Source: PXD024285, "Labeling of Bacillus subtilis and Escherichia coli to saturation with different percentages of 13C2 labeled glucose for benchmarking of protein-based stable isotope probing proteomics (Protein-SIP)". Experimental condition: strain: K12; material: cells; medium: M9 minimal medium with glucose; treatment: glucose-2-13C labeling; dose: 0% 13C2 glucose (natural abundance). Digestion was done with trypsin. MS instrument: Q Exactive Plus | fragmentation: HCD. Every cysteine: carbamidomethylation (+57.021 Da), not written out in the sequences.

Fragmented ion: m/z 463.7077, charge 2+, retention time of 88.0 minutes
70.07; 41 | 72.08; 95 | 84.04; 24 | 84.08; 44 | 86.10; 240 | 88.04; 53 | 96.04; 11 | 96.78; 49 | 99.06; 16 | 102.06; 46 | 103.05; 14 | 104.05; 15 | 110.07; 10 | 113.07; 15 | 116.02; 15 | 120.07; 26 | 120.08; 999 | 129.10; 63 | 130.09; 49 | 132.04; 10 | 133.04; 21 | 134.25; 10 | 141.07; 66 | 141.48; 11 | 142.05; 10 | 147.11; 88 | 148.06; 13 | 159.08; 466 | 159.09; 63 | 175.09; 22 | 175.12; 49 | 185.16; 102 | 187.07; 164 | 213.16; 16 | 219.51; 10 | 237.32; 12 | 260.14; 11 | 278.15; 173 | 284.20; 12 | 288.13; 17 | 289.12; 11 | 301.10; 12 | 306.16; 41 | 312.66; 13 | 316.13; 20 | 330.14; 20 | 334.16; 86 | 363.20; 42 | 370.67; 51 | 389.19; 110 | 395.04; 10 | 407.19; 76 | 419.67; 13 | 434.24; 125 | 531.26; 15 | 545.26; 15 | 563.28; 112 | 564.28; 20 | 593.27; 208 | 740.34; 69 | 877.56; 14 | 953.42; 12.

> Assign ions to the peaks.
{"y1": 147.11, "y2": 278.15, "y3": 407.19, "y4": 593.27, "y5": 740.34, "y5^2": 370.67, "b2": 187.07, "y1-H2O": 129.10, "y1-NH3": 130.09, "y2-H2O": 260.14, "y3-H2O": 389.19, "y4-H2O^2": 288.13, "b3-H2O": 316.13, "a1": 88.04, "a2": 159.08, "FW-CO internal": 306.16, "FW internal": 334.16, "imm(E-H2O)": 84.04, "imm(K-NH3)": 84.08, "imm(E)": 102.06, "imm(M)": 104.05, "imm(F)": 120.08, "imm(W)": 159.09}

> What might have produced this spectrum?
DAFWEMK [99%]

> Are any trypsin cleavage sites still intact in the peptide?
None present.

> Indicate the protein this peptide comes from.
Cytochrome bo(3) ubiquinol oxidase subunit 1 (cyoB, P0ABJ0, Escherichia coli), residues 562 to 568.